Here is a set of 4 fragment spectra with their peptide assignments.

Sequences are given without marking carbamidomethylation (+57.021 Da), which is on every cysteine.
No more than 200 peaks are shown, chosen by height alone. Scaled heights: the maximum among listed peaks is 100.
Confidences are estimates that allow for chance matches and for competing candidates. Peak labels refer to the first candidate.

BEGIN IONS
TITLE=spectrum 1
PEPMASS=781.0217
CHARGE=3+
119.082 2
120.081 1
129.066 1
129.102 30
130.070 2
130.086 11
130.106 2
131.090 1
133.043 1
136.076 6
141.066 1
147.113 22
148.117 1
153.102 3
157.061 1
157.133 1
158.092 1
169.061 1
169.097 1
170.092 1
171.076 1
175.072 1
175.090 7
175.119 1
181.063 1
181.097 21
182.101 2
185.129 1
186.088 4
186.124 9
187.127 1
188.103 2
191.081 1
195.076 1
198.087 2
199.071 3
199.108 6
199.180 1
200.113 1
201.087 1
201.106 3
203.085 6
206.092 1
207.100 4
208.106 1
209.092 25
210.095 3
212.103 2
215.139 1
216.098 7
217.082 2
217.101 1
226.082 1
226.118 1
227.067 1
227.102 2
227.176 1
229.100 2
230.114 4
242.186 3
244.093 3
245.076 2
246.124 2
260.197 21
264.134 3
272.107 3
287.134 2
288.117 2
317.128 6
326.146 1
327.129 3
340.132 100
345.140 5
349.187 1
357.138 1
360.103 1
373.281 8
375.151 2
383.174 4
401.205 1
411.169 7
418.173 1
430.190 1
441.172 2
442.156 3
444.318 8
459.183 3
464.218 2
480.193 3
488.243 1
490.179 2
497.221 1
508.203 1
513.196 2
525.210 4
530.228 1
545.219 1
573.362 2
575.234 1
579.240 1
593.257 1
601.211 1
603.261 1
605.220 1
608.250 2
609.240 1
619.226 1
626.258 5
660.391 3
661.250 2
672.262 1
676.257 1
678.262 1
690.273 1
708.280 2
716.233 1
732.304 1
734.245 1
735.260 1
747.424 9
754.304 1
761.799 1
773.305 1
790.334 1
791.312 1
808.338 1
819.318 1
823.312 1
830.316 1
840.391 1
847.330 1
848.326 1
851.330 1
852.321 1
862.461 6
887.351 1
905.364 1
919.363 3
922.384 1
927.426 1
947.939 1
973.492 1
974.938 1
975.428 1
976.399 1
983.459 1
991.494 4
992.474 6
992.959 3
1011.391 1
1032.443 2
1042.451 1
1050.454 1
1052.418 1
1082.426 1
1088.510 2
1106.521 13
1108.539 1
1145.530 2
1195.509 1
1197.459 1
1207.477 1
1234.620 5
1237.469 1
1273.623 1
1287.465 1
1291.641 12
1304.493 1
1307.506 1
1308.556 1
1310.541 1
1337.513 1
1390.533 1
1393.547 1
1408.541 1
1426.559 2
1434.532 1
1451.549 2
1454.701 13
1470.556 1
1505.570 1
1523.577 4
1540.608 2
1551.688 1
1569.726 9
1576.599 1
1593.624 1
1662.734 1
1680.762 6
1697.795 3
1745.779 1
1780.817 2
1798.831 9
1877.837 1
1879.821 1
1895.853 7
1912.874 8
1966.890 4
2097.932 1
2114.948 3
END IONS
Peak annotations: 147.11 -> y1 | 260.20 -> y2 | 373.28 -> y3 | 444.32 -> y4 | 573.36 -> y5 | 660.39 -> y6 | 747.42 -> y7 | 991.49 -> y9 | 1106.52 -> y10 | 1234.62 -> y11 | 1291.64 -> y12 | 1454.70 -> y13 | 1569.73 -> y14 | 1697.80 -> y15 | 1798.83 -> y16 | 1912.87 -> y17 | 2114.95 -> y19 | 227.10 -> b2 | 887.35 -> b8 | 129.10 -> y1-H2O | 130.09 -> y1-NH3 | 242.19 -> y2-H2O | 973.49 -> y9-H2O | 1088.51 -> y10-H2O | 1273.62 -> y12-H2O | 1680.76 -> y15-NH3 | 840.39 -> y15-H2O(2+) | 1780.82 -> y16-H2O | 1895.85 -> y17-NH3 | 947.94 -> y17-H2O(2+) | 1966.89 -> y18-NH3 | 983.46 -> y18-H2O(2+) | 2097.93 -> y19-NH3 | 209.09 -> b2-H2O | 340.13 -> b3-H2O | 411.17 -> b4-H2O | 525.21 -> b5-H2O | 626.26 -> b6-H2O | 199.11 -> a2 | 157.06 -> int SS-H2O | 157.13 -> int AL-CO | 158.09 -> int AN-CO | 175.07 -> int SS | 175.09 -> int MA-CO | 185.13 -> int AL | 186.09 -> int AN | 186.12 -> int GK | 188.10 -> int NT-CO | 198.09 -> int NT-H2O | 199.07 -> int SE-H2O | 199.18 -> int LL-CO | 201.09 -> int EA | 201.11 -> int PM-CO | 203.09 -> int MA | 212.10 -> int TQ-H2O | 216.10 -> int NT | 217.08 -> int SE | 227.07 -> int DE-H2O | 227.18 -> int LL | 229.10 -> int PM | 230.11 -> int TQ | 244.09 -> int QD | 245.08 -> int DE | 287.13 -> int ANT | 288.12 -> int SEA | 317.13 -> int MAN | 327.13 -> int TQD-H2O | 345.14 -> int TQD | 349.19 -> int YGK | 360.10 -> int DED | 375.15 -> int SSEA | 401.21 -> int SEAL | 418.17 -> int MANT | 430.19 -> int GKDE | 459.18 -> int NTQD | 508.20 -> int TQDY | 136.08 -> imm. Y | 130.11 -> y1-H2O isotope | 131.09 -> y1-NH3 isotope | 148.12 -> y1 isotope | 187.13 -> int GK isotope | 200.11 -> a2 isotope | 210.10 -> b2-H2O isotope | 217.10 -> int NT isotope
Hits:
1) EPMANTQDYGKDEDSSEALLK	99%
Calculated mass: 2340.0427 Da | Mass error: +0.2 ppm | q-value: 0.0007 | Protein match: Spectrin alpha chain isoform X1 (LOC118262349, A0A9R0DVP7) | Residues: 914-934

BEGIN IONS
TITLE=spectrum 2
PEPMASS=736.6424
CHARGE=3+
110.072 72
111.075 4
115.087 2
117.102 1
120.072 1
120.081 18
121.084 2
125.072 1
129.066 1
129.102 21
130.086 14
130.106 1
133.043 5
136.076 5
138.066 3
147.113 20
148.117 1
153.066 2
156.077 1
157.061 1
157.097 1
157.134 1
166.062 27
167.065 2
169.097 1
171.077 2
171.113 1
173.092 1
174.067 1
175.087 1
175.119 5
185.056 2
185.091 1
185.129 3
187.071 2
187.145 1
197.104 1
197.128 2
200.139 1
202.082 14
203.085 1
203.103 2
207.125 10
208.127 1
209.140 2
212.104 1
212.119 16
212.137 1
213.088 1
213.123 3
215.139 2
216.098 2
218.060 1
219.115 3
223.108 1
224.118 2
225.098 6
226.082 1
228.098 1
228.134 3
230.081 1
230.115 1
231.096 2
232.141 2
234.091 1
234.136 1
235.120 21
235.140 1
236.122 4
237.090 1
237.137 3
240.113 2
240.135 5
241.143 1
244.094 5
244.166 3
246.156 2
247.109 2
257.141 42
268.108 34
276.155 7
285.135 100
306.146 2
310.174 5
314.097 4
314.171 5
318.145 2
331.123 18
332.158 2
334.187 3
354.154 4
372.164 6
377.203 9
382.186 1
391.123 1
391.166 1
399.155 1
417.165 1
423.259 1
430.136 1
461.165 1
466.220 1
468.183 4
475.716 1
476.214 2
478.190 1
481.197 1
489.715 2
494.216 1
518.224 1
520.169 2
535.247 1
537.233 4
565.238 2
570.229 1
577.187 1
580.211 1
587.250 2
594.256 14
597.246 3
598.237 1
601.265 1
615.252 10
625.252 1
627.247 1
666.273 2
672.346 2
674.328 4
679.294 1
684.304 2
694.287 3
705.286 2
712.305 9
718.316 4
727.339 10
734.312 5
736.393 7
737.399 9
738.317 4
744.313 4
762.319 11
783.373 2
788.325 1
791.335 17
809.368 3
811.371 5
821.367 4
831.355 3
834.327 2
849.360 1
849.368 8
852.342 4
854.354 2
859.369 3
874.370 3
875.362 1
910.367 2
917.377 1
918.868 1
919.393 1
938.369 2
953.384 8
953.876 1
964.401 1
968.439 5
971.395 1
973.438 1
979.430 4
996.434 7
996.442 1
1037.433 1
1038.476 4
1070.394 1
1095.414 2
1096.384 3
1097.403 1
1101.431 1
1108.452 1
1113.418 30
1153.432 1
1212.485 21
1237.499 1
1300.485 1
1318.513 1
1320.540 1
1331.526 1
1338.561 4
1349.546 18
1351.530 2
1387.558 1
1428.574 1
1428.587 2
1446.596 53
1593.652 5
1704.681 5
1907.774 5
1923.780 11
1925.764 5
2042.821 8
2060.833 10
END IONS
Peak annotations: 147.11 -> y1 | 276.16 -> y2 | 377.20 -> y3 | 537.23 -> y4 | 594.26 -> y5 | 852.34 -> y7 | 953.38 -> y8 | 1113.42 -> y9 | 1212.49 -> y10 | 1349.55 -> y11 | 1446.60 -> y12 | 1593.65 -> y13 | 1923.78 -> y16 | 2060.83 -> y17 | 285.14 -> b2 | 372.16 -> b3 | 615.25 -> b5 | 762.32 -> b6 | 859.37 -> b7 | 996.43 -> b8 | 129.10 -> y1-H2O | 130.09 -> y1-NH3 | 705.29 -> y6-H2O | 834.33 -> y7-H2O | 1095.41 -> y9-H2O | 1096.38 -> y9-NH3 | 1331.53 -> y11-H2O | 666.27 -> y11-H2O(2+) | 1428.59 -> y12-H2O | 788.33 -> y13-H2O(2+) | 1704.68 -> y14-H2O | 910.37 -> y15-NH3(2+) | 2042.82 -> y17-H2O | 354.15 -> b3-H2O | 597.25 -> b5-H2O | 744.31 -> b6-H2O | 489.72 -> b8-H2O(2+) | 1338.56 -> b11-H2O | 734.31 -> b12-H2O(2+) | 257.14 -> a2 | 968.44 -> a8 | 187.07 -> int EG | 197.10 -> int HS-CO | 202.08 -> int SN | 203.10 -> int TE-CO | 207.13 -> int PH-CO | 209.14 -> int HV-CO | 213.09 -> int TE-H2O | 216.10 -> int NE-CO | 218.06 -> int GC | 225.10 -> int HS | 226.08 -> int NE-H2O | 231.10 -> int TE | 235.12 -> int PH | 237.14 -> int HV | 244.09 -> int NE | 331.12 -> int SNE | 334.19 -> int PHV | 382.19 -> int FPH | 468.18 -> int HSNE | 478.19 -> int SNEF | 494.22 -> int PHVC | 520.17 -> int CTEE | 110.07 -> imm. H | 120.08 -> imm. F | 133.04 -> imm. C(cam) | 111.08 -> imm. H isotope | 121.08 -> imm. F isotope | 130.11 -> y1-H2O isotope | 148.12 -> y1 isotope | 203.09 -> int SN isotope | 208.13 -> int PH-CO isotope | 236.12 -> int PH isotope
Hits:
1) FHSNEFPHVCTEEGCTEK	99%
Calculated mass: 2206.9048 Da | Mass error: +0.3 ppm | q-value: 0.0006

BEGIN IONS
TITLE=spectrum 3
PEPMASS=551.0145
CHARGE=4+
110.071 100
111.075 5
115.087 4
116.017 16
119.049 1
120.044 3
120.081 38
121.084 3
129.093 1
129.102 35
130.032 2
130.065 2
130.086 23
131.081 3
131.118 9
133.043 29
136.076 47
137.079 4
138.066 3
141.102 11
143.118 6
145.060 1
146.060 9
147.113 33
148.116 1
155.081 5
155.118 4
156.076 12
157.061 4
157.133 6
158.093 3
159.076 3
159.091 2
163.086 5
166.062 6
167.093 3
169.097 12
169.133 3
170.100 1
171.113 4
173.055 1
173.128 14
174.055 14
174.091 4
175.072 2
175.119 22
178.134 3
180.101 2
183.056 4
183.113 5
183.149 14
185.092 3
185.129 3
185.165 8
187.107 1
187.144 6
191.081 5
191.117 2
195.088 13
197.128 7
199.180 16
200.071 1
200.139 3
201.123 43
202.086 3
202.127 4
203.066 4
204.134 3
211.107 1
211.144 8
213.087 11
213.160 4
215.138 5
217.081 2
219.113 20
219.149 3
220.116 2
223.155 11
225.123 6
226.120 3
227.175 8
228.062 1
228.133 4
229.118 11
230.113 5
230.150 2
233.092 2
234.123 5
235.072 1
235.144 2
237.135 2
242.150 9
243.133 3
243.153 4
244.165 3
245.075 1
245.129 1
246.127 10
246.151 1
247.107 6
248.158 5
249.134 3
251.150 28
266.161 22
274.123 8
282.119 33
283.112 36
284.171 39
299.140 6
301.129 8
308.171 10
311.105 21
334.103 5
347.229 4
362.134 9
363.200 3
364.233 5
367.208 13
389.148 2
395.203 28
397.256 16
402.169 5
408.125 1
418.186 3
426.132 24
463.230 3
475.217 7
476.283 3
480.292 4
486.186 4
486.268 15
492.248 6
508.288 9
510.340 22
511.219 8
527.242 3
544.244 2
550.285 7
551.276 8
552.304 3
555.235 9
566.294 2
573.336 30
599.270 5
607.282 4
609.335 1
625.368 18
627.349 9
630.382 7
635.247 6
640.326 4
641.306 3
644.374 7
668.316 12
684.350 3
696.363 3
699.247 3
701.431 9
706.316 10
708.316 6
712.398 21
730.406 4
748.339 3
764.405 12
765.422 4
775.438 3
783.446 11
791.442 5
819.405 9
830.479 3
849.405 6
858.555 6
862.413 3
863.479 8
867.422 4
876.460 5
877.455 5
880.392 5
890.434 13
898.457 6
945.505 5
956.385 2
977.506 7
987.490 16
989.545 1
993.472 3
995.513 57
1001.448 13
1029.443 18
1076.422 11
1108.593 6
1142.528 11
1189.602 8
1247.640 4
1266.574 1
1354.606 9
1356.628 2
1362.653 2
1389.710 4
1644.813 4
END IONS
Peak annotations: 147.11 -> y1 | 284.17 -> y2 | 397.26 -> y3 | 510.34 -> y4 | 625.37 -> y5 | 712.40 -> y6 | 898.46 -> y8 | 995.51 -> y9 | 1108.59 -> y10 | 1389.71 -> y13 | 311.11 -> b2 | 426.13 -> b3 | 699.25 -> b5 | 956.39 -> b8 | 129.10 -> y1-H2O | 130.09 -> y1-NH3 | 266.16 -> y2-H2O | 765.42 -> y7-H2O | 977.51 -> y9-H2O | 1644.81 -> y15-H2O | 247.11 -> b2-CH4SO | 362.13 -> b3-CH4SO | 408.13 -> b3-H2O | 475.22 -> b4-CH4SO | 635.25 -> b5-CH4SO | 1029.44 -> b9-CH4SO | 1142.53 -> b10-CH4SO | 1354.61 -> b12-CH4SO | 283.11 -> a2 | 282.12 -> int SGH | 308.17 -> int GHL | 364.23 -> int LLH | 389.15 -> int DIC | 395.20 -> int LSGH | 463.23 -> int HLPD | 599.27 -> int PDASDL | 110.07 -> imm. H | 133.04 -> imm. C(cam) | 136.08 -> imm. Y | 111.08 -> imm. H isotope | 137.08 -> imm. Y isotope | 148.12 -> y1 isotope
Hits:
1) M(ox)YDICLSGHLPDASDLLHK	99%
Calculated mass: 2200.0293 Da | Mass error: -0.2 ppm | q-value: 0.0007

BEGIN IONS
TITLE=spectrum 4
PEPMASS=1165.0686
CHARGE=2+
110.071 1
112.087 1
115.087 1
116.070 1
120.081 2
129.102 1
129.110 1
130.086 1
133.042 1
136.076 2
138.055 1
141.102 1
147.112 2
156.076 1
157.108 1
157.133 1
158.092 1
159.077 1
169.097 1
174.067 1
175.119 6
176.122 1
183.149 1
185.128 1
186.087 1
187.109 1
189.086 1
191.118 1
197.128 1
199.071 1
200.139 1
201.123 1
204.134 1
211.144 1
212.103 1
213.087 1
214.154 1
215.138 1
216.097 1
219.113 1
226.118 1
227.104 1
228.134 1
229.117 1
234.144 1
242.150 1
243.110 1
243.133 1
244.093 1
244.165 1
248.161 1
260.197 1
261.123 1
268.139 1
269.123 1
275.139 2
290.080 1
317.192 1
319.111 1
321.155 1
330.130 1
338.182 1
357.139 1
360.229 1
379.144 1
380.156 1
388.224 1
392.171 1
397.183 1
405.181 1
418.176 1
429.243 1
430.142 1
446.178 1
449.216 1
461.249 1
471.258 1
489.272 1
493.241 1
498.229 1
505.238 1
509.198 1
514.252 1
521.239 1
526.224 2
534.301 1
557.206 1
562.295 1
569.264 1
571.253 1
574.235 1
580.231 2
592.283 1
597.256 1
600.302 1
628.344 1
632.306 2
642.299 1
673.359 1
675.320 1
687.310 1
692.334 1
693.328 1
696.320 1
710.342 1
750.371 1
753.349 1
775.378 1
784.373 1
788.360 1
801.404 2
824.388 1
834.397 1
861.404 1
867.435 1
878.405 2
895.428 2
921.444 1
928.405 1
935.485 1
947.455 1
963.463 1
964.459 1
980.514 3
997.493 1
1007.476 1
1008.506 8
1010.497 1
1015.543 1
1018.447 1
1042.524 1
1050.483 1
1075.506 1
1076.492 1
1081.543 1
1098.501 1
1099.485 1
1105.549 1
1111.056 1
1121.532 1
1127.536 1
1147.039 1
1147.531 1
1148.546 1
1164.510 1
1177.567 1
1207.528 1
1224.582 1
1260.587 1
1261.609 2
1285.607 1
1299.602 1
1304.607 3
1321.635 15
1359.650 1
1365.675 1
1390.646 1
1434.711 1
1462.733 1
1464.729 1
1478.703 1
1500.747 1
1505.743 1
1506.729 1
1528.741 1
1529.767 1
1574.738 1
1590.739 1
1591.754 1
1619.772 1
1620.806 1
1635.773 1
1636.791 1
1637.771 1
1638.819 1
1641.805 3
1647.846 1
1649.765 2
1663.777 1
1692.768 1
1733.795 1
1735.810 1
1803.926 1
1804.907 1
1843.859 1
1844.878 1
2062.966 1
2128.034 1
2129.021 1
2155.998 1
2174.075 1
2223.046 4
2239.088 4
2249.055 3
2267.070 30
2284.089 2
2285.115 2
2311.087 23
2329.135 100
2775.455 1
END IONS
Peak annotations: 175.12 -> y1 | 392.17 -> y3 | 801.40 -> y7 | 964.46 -> y8 | 1127.54 -> y9 | 1224.58 -> y10 | 1321.64 -> y11 | 1434.71 -> y12 | 1505.74 -> y13 | 1803.93 -> y16 | 268.14 -> b2 | 397.18 -> b3 | 526.22 -> b4 | 597.26 -> b5 | 710.34 -> b6 | 824.39 -> b7 | 895.43 -> b8 | 1008.51 -> b9 | 1365.68 -> b12 | 1528.74 -> b13 | 157.11 -> y1-H2O | 158.09 -> y1-NH3 | 784.37 -> y7-NH3 | 1304.61 -> y11-NH3 | 380.16 -> b3-NH3 | 509.20 -> b4-NH3 | 580.23 -> b5-NH3 | 692.33 -> b6-H2O | 878.41 -> b8-NH3 | 498.23 -> a4 | 569.26 -> a5 | 867.44 -> a8 | 980.51 -> a9 | 1500.75 -> a13 | 2329.14 -> prec | 330.13 -> int EEA | 471.26 -> int LPPY | 521.24 -> int PPYY | 112.09 -> imm. R-NH3 | 133.04 -> imm. C(cam) | 136.08 -> imm. Y | 176.12 -> y1 isotope
Hits:
1) (pyro)-QREEAINALPPYYPALQGCR	90%
Calculated mass: 2328.1321 Da | Mass error: -4.1 ppm | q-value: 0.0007

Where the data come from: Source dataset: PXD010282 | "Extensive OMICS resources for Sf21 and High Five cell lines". Organisms in this study: Spodoptera frugiperda and Trichoplusia ni. The digest was prepared with trypsin. The software merged each recognised isotope cluster into one peak at charge 1.